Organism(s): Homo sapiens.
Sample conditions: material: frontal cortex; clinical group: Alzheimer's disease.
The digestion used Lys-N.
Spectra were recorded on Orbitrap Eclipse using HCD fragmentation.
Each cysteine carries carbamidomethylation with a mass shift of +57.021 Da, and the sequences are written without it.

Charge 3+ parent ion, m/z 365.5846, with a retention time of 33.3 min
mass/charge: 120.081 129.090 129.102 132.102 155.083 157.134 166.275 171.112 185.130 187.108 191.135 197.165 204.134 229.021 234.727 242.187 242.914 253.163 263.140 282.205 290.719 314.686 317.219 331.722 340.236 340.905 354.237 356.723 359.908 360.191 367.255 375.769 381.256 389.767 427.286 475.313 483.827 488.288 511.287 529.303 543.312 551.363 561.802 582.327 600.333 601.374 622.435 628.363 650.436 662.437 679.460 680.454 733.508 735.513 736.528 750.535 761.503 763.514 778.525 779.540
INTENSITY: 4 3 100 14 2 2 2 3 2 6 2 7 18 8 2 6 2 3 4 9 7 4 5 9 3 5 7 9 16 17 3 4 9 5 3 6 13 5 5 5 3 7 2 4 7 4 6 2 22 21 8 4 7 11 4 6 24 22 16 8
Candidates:
  KLRPIAVIKG	0.99
PTMs: none
Intensity explained: 33%
Organism: Homo sapiens
Neutral mass: 1093.732 Da
Fragment ions: b7-NH3 at 761.503; b6-NH3 at 662.437; y2 at 204.134; b7 at 778.525; precursor-NH3+++ at 359.908; y9++ at 483.827; b3-NH3 at 381.256; b6-NH3++ at 331.722; b6 at 679.460; b2 at 242.187; y2-NH3 at 187.108; a7 at 750.535; y9-NH3++ at 475.313; b7++ at 389.767; y3 at 317.219; y8++ at 427.286; b6++ at 340.236; b3-NH3++ at 191.135